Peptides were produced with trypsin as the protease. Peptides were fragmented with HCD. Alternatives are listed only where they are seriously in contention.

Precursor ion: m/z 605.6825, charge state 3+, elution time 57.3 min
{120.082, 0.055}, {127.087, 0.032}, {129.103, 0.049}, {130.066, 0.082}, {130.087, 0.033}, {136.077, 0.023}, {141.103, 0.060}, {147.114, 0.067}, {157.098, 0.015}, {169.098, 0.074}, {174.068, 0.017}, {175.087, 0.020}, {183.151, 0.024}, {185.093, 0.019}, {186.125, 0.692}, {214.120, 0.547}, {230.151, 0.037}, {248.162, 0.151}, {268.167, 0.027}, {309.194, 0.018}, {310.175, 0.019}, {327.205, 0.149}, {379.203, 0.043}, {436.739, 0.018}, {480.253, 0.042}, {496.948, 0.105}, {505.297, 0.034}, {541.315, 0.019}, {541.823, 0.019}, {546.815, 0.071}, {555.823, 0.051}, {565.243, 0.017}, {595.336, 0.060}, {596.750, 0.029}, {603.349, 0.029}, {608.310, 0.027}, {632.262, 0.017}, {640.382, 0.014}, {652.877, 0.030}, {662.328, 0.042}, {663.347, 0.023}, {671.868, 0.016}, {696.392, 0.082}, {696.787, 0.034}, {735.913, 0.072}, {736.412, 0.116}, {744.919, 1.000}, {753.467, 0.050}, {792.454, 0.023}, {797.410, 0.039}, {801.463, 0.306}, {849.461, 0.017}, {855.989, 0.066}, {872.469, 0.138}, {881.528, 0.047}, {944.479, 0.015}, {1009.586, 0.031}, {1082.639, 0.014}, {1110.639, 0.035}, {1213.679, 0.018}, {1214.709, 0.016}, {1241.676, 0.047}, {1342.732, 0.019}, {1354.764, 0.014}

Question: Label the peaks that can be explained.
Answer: [(147.11, "y1"), (248.16, "y2"), (379.20, "y3"), (480.25, "y4"), (608.31, "y5"), (849.46, "y7"), (652.88, "y11++"), (696.39, "y12++"), (744.92, "y13++"), (496.95, "y13+++"), (801.46, "y14++"), (214.12, "b2"), (327.21, "b3"), (129.10, "y1-H2O"), (130.09, "y1-NH3"), (230.15, "y2-H2O"), (735.91, "y13-H2O++"), (736.41, "y13-NH3++"), (792.45, "y14-H2O++"), (309.19, "b3-H2O"), (310.18, "b3-NH3"), (186.13, "a2"), (157.10, "int PS-CO"), (185.09, "int PS"), (541.32, "int PSVTR"), (640.38, "int PSVTRV")]

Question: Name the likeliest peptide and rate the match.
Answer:
  NVIPSVTRVLQQTMTK (very strong)